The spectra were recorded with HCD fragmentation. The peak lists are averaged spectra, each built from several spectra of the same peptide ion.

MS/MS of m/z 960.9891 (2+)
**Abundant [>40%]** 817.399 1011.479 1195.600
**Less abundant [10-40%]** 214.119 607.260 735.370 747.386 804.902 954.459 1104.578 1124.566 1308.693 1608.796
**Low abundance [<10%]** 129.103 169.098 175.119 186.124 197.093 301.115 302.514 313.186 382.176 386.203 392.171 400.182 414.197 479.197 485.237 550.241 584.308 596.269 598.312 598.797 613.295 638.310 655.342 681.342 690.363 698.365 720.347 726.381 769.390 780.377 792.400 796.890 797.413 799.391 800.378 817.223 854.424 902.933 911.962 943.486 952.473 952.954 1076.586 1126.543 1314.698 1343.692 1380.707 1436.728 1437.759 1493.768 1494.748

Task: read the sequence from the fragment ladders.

From precursor m/z 960.9891 and charge 2+, the neutral mass comes to 1919.964 Da.

y ions in order from the C-terminus, measured from water plus a proton (19.018):
y1 175.119: +156.101 = R
y3 392.171: +217.052 = a gap that may be C + N (this step gives no order)
y4 479.197: +87.026 = S
y5 550.241: +71.044 = A
y6 607.260: +57.019 = G
y7 720.347: +113.087 = L/I
y8 817.399: +97.052 = P
y9 954.459: +137.060 = H
y10 1011.479: +57.020 = G
y11 1124.566: +113.087 = L/I
y12 1195.600: +71.034 = A
y13 1308.693: +113.093 = L/I
y 1493.768: +185.075 = a gap that may be A + N, or G + Q (this step gives no order)
y 1608.796: +115.028 = possibly D
Subtract the last y ion from the whole peptide (MH+): 312.17 = a gap, left open

Reading the b ions from the N-terminus, with a proton (1.007) as the start:
b2 214.119: +213.112 = a gap that may be G + R, or N + V (this step gives no order)
b3 313.186: +99.067 = V
b5 485.237: +172.051 = a gap that may be D + G (this step gives no order)
b 613.295: +128.058 = a gap that may be Q, or A + G (this step gives no order)
b 726.381: +113.086 = L/I
b 797.413: +71.032 = A
b 1104.578: +307.165 = a gap, left open
b 1314.698: +210.120 = a gap that may be L/I + P (this step gives no order)

b 485.237 plus y 1493.768 differs from the neutral mass plus two protons by 57.03 = G

So far the sequence reads (213.112 Da)V(115.028 Da)G(128.058 Da)LALGHPLGAS(217.052 Da)R, with masses in place of the unread parts. L is written for L/I.

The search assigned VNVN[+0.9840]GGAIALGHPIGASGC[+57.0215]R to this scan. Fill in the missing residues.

213.112 = VN (calculated 213.111)
115.028 = N[+0.9840] (calculated 115.027)
128.058 = GA (calculated 128.059)
217.052 = GC[+57.0215] (calculated 217.052)
Calculated mass 1919.964 Da; observed 1919.964 Da.

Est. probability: 0.99
Peaks accounted for:
ion	m/z
y8	817.399
y10	1011.479
y12	1195.600
b2	214.119
y16^2	747.386
y6	607.260
y11	1124.566
y17^2	804.902
y9	954.459
y17	1608.796
b12	1104.578
y13	1308.693
y4	479.197
y18^2	854.424
y1	175.119
int. N[+0.9840]GGA	301.115
a12	1076.586
b2-17	197.093
prec-17^2	952.473
y3	392.171
b7	613.295
b7-17	596.269
b8	726.381
b3	313.186
y5	550.241
y8-17	800.378
a2	186.124
y12^2	598.312
y7	720.347
b9-17	780.377
b5	485.237
y14^2	690.363
y16	1493.768
b9	797.413
y8-18	799.391
y16 M+1	1494.748
y15	1436.728
b14	1314.698
y19-17^2	902.933